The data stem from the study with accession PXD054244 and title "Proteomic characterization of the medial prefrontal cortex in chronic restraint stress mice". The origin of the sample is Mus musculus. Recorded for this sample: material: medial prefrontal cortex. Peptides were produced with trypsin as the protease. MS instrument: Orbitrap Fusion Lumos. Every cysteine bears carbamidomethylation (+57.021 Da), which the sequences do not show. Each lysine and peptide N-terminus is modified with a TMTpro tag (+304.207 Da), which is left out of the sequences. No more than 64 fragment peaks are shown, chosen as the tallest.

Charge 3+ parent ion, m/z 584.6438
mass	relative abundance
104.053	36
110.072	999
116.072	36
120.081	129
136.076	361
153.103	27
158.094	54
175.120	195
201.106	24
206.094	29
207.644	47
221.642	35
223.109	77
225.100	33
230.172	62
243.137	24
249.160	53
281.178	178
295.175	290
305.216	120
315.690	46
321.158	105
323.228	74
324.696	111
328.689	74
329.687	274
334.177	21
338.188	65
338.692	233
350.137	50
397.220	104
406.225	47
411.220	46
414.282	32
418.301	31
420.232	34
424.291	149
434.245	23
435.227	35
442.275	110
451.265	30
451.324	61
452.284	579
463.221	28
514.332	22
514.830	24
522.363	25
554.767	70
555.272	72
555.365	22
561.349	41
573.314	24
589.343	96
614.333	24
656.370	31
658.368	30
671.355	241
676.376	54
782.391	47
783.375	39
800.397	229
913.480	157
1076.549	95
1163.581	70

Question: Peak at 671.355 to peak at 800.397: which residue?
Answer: They sit 129.042 apart, and that matches glutamate (E) (residue mass 129.043).

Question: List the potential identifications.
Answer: FHSYLEGYIYR
Match probability: 99%

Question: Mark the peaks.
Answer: 110.072 (Imm-H), 120.081 (Imm-F), 136.076 (Imm-Y), 158.094 (y1-NH3), 175.120 (y1), 225.100 (int(HS)), 243.137 (int(LE)), 295.175 (b2²⁺), 305.216 (whole tag), 321.158 (y2-NH3), 329.687 (b3-H2O²⁺), 334.177 (int(GYI)), 338.188 (y2), 338.692 (b3²⁺), 350.137 (int(EGY)), 411.220 (b4-H2O²⁺), 424.291 (a1), 434.245 (y3-NH3), 451.265 (y3), 452.284 (b1), 463.221 (int(YLEG)), 561.349 (a2), 589.343 (b2), 614.333 (y4), 658.368 (b3-H2O), 671.355 (y5), 676.376 (b3), 782.391 (y6-H2O), 783.375 (y6-NH3), 800.397 (y6), 913.480 (y7), 1076.549 (y8), 1163.581 (y9)